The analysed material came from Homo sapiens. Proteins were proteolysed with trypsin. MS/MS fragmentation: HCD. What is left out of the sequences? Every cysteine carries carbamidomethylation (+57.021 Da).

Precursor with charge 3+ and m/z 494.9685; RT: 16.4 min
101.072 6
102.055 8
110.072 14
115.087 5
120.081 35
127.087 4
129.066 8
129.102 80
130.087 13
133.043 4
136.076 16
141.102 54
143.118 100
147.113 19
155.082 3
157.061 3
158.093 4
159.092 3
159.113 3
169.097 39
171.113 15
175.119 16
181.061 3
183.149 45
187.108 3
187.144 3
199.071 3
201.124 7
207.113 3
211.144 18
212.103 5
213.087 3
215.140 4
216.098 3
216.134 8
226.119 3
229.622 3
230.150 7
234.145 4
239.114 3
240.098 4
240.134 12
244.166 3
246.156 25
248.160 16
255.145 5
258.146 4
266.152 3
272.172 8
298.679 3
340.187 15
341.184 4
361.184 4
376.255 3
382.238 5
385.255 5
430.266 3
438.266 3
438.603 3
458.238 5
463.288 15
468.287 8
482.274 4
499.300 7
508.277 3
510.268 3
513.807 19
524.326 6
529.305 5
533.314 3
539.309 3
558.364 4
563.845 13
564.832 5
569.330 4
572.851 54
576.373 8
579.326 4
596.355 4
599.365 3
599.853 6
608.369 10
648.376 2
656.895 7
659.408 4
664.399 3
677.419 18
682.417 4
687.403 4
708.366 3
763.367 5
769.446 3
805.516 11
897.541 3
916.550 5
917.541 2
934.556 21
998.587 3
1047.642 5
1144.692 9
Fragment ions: 147.11 = y1 +K | 248.16 = y2 +T | 376.26 = y3 +K | 463.29 = y4 +S | 576.37 = y5 +I | 677.42 = y6 +T | 805.52 = y7 +K | 934.56 = y8 +E | 1047.64 = y9 +I | 524.33 = y9++ | 1144.69 = y10 +P | 572.85 = y10++ | 608.37 = y11++ +A | 656.90 = y12++ +P | 438.27 = y12+++ | 171.11 = b2 +GL | 129.10 = y1-H2O | 130.09 = y1-NH3 | 230.15 = y2-H2O | 558.36 = y5-H2O | 659.41 = y6-H2O | 916.55 = y8-H2O | 563.85 = y10-H2O++ | 599.37 = y11-H2O++ | 599.85 = y11-NH3++ | 648.38 = y12-NH3++ | 143.12 = a2 | 266.15 = int(PAP) | 340.19 = int(PIE) | 430.27 = int(KTIS) | 508.28 = int(PAPIE) | 569.33 = int(PIEKT) | 682.42 = int(PIEKTI) | 102.06 = imm E | 438.60 = y12+++ isotope
Top candidate: GLPAPIEKTISKTK - very high, 99%
Molecular formula: C67H119N17O20; Calculated mass: 1481.8817 Da; Precursor error: +1.3 ppm; Intensity explained: 49%; Organism: Homo sapiens